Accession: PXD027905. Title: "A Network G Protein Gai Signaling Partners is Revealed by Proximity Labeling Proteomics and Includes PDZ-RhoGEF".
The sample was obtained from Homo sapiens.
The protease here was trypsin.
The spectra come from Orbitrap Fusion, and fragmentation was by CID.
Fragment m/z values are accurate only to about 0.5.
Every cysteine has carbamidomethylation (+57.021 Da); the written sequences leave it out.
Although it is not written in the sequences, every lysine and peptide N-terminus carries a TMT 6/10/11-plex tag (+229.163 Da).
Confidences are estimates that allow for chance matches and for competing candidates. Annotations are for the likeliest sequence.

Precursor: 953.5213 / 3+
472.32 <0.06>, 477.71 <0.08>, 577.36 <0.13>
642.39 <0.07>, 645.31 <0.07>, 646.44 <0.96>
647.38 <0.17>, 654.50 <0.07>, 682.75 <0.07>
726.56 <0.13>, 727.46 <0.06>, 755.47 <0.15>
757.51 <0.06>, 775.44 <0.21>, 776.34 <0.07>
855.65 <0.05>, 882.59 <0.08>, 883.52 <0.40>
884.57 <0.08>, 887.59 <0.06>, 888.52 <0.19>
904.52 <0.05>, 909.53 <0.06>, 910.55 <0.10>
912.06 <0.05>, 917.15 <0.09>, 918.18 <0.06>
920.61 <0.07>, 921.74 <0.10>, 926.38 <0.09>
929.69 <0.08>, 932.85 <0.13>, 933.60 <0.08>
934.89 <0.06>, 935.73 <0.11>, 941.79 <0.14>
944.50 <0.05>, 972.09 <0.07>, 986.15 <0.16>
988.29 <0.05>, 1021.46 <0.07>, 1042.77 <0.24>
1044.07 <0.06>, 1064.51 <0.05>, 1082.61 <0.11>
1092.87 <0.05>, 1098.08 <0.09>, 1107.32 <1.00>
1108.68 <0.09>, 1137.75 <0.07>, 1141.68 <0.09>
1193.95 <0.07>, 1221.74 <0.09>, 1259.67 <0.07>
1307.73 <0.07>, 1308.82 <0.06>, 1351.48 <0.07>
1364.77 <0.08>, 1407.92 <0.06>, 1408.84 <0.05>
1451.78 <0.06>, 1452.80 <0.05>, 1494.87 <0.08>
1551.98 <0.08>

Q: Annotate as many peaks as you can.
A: y4 577.36 | y5 +S[-18.0106] 646.44 | y6 +E 775.44 | y7 +L 888.52 | y9 +GH 1082.61 | y11 +PQ 1307.73 | y11^2+ 654.50 | y12 +G 1364.77 | y13 +S 1451.78 | y13^2+ 726.56 | y17^2+ 904.52 | y22^2+ 1137.75 | b3 +GGQ 472.32 | b5 +IG 642.39 | b6 +L 755.47 | b7 +Q 883.52 | b10 +APG 1108.68 | b11 +L 1221.74 | b12 +S 1308.82 | b13 +V 1407.92 | b14 +S 1494.87 | b15 +G 1551.98 | b19^2+ 986.15 | b20^2+ +L 1042.77 | b21^2+ +E 1107.32 | b22^2+ +S[-18.0106] 1141.68 | y6-H2O 757.51 | y9-H2O 1064.51 | b21-H2O^2+ 1098.08 | y5 M+1 647.38 | y6 M+1 776.34 | b7 M+1 884.57 | b13 M+1 1408.84 | y13 M+1 1452.80

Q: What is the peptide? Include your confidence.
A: GGQIGLQAPGLSVSGPQGHLES[-18.0106]GSGK
Assignment confidence: 85%
Other candidates: n/a